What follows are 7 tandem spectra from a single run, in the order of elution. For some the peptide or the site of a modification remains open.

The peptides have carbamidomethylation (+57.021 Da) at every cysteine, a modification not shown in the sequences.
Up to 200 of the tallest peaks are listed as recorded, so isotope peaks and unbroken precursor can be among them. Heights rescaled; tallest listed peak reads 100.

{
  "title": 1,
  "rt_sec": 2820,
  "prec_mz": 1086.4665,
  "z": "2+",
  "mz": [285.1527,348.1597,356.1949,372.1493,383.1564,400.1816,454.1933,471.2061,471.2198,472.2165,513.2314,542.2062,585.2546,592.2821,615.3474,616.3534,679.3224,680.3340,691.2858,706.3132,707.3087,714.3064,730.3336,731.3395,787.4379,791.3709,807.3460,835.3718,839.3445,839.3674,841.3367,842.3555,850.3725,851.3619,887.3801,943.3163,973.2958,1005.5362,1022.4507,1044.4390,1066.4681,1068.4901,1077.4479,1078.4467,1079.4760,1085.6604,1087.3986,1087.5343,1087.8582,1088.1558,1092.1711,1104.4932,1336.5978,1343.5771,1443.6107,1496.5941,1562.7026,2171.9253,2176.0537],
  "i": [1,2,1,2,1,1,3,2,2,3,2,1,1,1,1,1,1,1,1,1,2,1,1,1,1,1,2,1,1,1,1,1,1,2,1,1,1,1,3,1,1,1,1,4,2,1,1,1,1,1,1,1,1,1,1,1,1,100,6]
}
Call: QGVDAPYSCQGGICSSCLGR (0.60)
Fragment assignments:
285.1527 → b_3
383.1564 → b_4-NH3
400.1816 → b_4
454.1933 → b_5-NH3
471.2198 → b_5
592.2821 → y_5
679.3224 → y_6
714.3064 → b_7-NH3
731.3395 → b_7
839.3445 → y_7
842.3555 → y_15-H2O^2
851.3619 → y_15^2
1022.4507 → y_19^2
1066.4681 → y_10
1077.4479 → precursor-H2O^2
2171.9253 → precursor

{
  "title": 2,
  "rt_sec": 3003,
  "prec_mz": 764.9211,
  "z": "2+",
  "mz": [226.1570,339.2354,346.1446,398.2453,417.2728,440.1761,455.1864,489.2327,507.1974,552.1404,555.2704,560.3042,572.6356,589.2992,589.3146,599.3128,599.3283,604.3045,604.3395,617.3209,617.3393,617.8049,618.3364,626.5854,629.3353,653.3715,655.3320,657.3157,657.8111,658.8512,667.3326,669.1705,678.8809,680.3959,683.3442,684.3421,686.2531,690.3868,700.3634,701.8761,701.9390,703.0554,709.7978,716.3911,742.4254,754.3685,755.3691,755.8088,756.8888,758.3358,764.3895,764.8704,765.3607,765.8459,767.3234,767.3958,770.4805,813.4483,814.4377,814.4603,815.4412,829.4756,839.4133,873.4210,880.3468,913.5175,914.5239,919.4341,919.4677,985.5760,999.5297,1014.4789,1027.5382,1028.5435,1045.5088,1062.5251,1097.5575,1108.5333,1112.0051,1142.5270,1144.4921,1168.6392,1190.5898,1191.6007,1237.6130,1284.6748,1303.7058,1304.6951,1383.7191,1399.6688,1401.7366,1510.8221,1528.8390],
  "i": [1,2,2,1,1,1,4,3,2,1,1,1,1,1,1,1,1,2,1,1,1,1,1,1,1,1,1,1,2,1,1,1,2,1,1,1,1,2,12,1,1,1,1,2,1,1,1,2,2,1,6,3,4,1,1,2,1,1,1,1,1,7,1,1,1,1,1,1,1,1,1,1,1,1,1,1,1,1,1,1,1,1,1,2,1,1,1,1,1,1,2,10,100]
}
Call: KPIYDVIPNQDVK (0.90)
Elemental formula: C70H113N17O21
Matched intensity: 56%
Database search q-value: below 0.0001
Fragment assignments:
226.1570 → b_2
339.2354 → b_3
599.3128 → b_5-H2O
617.3393 → b_5
683.3442 → y_6-NH3
684.3421 → y_6-NH3+i
700.3634 → y_6
716.3911 → b_6
813.4483 → y_7
829.4756 → b_7
1027.5382 → y_9
1168.6392 → b_10
1190.5898 → y_10
1303.7058 → y_11
1383.7191 → y_12-NH3
1528.8390 → precursor

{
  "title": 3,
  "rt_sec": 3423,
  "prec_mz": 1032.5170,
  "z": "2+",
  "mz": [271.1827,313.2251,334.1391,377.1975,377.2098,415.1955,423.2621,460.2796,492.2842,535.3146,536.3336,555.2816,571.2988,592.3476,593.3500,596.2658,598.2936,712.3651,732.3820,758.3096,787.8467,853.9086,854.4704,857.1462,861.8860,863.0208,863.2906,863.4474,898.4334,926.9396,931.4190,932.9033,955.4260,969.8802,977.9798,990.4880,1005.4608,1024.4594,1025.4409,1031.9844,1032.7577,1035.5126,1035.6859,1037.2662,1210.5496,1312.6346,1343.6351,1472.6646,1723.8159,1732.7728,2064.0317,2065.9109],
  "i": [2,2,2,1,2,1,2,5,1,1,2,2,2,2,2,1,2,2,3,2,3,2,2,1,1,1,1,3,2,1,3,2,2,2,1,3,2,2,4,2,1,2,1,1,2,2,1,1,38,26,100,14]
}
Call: LVGAPPGYVGYEEGGQLTEK (0.90)
Elemental formula: C93H142N22O31
Matched intensity: 21%
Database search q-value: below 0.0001
Fragment assignments:
377.1975 → y_3
415.1955 → internal PPGY
535.3146 → b_6
592.3476 → b_7
732.3820 → y_7
853.9086 → y_16-NH3^2
854.4704 → b_9
990.4880 → y_9
1210.5496 → y_11
1472.6646 → y_13
1723.8159 → y_16

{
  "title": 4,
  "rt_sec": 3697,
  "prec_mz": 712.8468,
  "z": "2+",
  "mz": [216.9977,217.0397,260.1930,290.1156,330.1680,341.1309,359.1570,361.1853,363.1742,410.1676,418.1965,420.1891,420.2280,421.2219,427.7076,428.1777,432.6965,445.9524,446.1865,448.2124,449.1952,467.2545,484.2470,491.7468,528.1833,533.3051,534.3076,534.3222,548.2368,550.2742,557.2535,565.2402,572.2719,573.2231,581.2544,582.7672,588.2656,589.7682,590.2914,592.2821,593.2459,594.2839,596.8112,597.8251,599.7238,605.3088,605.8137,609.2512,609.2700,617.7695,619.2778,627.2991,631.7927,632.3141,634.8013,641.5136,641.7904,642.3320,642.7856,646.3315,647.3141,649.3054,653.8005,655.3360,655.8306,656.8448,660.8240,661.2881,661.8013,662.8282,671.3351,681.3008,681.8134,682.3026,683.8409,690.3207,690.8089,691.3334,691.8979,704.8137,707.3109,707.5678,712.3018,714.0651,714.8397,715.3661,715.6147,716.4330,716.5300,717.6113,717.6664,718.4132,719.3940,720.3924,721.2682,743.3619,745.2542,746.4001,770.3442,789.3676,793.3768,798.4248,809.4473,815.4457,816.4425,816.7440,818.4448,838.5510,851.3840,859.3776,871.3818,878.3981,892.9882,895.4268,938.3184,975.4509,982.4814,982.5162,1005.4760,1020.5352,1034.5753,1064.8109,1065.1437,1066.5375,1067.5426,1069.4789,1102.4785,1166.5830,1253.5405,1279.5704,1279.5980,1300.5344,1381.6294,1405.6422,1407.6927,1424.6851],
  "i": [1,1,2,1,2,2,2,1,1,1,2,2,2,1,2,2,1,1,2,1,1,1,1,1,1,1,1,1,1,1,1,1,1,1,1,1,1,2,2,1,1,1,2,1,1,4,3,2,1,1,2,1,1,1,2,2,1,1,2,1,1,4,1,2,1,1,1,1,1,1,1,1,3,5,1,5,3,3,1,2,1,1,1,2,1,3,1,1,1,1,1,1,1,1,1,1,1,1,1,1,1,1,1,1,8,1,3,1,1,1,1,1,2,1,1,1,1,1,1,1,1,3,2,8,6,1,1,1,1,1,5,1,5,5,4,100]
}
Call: DDKSYPWICIK (0.90)
Elemental formula: C65H97N15O19S
Matched intensity: 47%
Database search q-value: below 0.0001
Fragment assignments:
260.1930 → y_2
359.1570 → b_3
420.2280 → y_3
428.1777 → b_4-H2O
446.1865 → b_4
533.3051 → y_4
581.2544 → a_5
597.8251 → y_9^2
609.2512 → b_5
646.3315 → y_10-H2O^2
655.3360 → y_10^2
719.3940 → y_5
816.4425 → y_6
1005.4760 → b_8
1066.5375 → y_8
1067.5426 → y_8+i
1424.6851 → precursor

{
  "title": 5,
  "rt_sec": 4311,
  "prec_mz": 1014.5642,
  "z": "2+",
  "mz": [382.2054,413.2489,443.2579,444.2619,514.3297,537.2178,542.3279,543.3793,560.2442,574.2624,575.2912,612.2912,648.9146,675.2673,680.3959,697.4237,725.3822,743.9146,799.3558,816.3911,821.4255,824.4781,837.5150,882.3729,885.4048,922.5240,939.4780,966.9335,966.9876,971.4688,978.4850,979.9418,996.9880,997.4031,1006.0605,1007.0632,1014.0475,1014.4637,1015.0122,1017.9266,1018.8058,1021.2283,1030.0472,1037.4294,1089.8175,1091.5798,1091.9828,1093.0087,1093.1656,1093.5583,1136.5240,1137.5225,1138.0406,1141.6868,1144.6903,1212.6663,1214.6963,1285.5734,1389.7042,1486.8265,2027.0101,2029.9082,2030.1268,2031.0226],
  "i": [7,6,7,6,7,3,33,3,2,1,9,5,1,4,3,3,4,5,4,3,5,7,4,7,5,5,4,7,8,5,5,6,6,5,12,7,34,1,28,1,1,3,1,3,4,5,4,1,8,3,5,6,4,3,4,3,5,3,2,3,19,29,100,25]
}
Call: SQVKVPGQDSFIILNNIR (0.60)
Fragment assignments:
443.2579 → b_4
542.3279 → b_5
743.9146 → y_13^2
824.4781 → b_8
939.4780 → b_9
1006.0605 → precursor-NH3^2
1486.8265 → y_13

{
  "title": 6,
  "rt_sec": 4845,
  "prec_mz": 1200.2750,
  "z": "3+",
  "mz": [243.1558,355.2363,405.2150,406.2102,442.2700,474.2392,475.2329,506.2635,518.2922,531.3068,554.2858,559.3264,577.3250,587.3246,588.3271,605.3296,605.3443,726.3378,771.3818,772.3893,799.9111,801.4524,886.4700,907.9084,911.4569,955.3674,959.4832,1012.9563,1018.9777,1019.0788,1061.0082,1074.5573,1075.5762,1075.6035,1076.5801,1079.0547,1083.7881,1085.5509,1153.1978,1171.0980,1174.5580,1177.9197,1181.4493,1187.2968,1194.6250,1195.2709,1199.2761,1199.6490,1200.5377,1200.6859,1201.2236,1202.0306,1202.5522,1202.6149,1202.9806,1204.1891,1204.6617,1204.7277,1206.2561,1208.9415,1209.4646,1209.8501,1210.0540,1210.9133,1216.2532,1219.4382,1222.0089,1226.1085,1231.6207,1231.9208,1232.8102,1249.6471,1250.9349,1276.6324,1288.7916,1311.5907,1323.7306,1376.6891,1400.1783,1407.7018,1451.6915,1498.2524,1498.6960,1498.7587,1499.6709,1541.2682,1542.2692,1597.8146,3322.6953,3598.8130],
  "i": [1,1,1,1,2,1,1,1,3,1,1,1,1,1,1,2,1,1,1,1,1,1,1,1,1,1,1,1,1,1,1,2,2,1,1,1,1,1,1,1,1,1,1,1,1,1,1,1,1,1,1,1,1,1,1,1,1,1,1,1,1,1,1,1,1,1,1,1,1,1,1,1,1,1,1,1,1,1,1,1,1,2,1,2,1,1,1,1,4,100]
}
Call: LYAGLSPVTFTSADNKGALQLPSYGLFDAGFSYK (0.60)
Fragment assignments:
405.2150 → b_4
518.2922 → b_5
577.3250 → a_6
605.3296 → b_6
726.3378 → y_13^2
801.4524 → b_8
1074.5573 → b_21^2
1276.6324 → b_25^2
1451.6915 → y_13
1541.2682 → y_29^2
1597.8146 → y_30^2

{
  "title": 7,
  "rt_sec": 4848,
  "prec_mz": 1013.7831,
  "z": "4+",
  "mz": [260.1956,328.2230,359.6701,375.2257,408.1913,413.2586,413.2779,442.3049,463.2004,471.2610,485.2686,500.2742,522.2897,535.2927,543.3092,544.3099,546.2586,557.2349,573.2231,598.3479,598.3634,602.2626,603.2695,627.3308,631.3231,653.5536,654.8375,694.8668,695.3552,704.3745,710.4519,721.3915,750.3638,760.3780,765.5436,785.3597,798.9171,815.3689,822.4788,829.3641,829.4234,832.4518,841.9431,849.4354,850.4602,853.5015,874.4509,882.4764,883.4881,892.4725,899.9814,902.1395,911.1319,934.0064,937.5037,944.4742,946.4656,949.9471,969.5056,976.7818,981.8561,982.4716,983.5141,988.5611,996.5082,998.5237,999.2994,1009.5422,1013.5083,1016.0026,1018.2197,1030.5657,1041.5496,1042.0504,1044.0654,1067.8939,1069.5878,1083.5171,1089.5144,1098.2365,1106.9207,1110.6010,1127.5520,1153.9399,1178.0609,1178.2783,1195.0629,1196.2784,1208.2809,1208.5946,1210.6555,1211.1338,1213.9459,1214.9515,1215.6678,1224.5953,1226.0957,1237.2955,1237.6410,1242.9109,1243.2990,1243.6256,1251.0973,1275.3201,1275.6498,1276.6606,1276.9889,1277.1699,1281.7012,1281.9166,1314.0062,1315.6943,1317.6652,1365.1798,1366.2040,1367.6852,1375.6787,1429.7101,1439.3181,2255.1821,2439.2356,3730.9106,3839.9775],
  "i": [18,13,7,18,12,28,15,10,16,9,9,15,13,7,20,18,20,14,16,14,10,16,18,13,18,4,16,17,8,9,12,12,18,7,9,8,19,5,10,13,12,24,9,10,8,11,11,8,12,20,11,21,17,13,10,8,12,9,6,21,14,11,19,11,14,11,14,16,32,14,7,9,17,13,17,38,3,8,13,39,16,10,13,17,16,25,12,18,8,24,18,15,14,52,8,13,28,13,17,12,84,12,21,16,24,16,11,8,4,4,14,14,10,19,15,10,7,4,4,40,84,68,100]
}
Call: IVLSGQYARPTDAQINAATSQTQKDALTLFQQAFDLK (0.99)
Elemental formula: C179H287N49O58
Matched intensity: 28%
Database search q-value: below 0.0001
Fragment assignments:
260.1956 → y_2
328.2230 → internal LTL
375.2257 → y_3
413.2779 → b_4
522.2897 → y_4
543.3092 → b_10^2
598.3634 → b_6
704.3745 → y_6-NH3
721.3915 → y_6
798.9171 → b_15-NH3^2
832.4518 → b_8
849.4354 → y_7
883.4881 → y_15^2
899.9814 → b_17^2
934.0064 → y_16^2
981.8561 → b_28^3
988.5611 → b_9
996.5082 → y_8
1009.5422 → precursor-NH3^4
1041.5496 → y_18^2
1042.0504 → y_18^2+i
1153.9399 → b_32^3
1210.6555 → y_10
1211.1338 → y_22-H2O^2
1213.9459 → y_33^3
1365.1798 → b_26^2
1367.6852 → y_25-NH3^2
2439.2356 → y_22
3839.9775 → y_35

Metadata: Biological source: Flavobacterium johnsoniae. Sample conditions: medium: CYE medium. Proteolytic enzyme: trypsin. The measurements were made on timsTOF Pro.